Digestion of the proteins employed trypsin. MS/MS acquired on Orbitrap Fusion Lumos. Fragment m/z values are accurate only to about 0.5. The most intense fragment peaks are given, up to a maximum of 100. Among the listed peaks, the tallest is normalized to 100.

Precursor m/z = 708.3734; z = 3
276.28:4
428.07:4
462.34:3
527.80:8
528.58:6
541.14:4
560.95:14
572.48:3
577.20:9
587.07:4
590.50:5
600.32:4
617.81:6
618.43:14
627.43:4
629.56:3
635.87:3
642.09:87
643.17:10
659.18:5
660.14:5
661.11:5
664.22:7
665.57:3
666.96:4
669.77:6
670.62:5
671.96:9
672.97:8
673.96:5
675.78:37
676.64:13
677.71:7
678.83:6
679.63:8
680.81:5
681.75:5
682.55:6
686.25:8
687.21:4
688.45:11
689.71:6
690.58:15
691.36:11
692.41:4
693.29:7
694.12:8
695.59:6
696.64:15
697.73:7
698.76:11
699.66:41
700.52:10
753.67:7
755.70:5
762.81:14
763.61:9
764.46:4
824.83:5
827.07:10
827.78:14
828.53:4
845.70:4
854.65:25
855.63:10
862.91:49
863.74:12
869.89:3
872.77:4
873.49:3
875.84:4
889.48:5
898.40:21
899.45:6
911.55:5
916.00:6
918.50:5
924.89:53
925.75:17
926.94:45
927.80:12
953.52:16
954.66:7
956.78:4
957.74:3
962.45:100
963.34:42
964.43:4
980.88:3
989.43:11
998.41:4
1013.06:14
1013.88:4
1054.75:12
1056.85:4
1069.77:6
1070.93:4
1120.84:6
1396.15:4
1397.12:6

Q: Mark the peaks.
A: 276.28 -> y2 | 462.34 -> y4 | 577.20 -> b12-H2O 2+ | 590.50 -> y5 | 600.32 -> b7 | 618.43 -> y17 3+ | 642.09 -> y18 3+ | 675.78 -> y19 3+ | 686.25 -> b14 2+ | 698.76 -> y12 2+ | 762.81 -> y13 2+ | 827.07 -> y14 2+ | 854.65 -> y7 | 855.63 -> y7 iso1 | 862.91 -> y15 2+ | 898.40 -> y16 2+ | 924.89 -> b18 2+ | 926.94 -> y17 2+ | 953.52 -> y8 | 954.66 -> y8 iso1 | 956.78 -> b10 | 957.74 -> b10 iso1 | 962.45 -> y18 2+ | 989.43 -> b19 2+ | 1054.75 -> y9 | 1069.77 -> b11 | 1070.93 -> b11 iso1

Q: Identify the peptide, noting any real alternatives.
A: VTAGAAEKPMITVTYKGEEK (prob. 99%)

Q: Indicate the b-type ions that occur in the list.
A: b7, b10, b11, b14, b18 and b19.

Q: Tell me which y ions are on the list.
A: y2, y4, y5, y7, y8, y9, y12, y13, y14, y15, y16, y17, y18 and y19.

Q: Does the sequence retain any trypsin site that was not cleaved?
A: 1 left uncut: after K16.

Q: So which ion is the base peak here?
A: Peak at m/z 962.45, assigned y18 2+: the last 18 residues (AGAAEKPMITVTYKGEEK), charge 2+.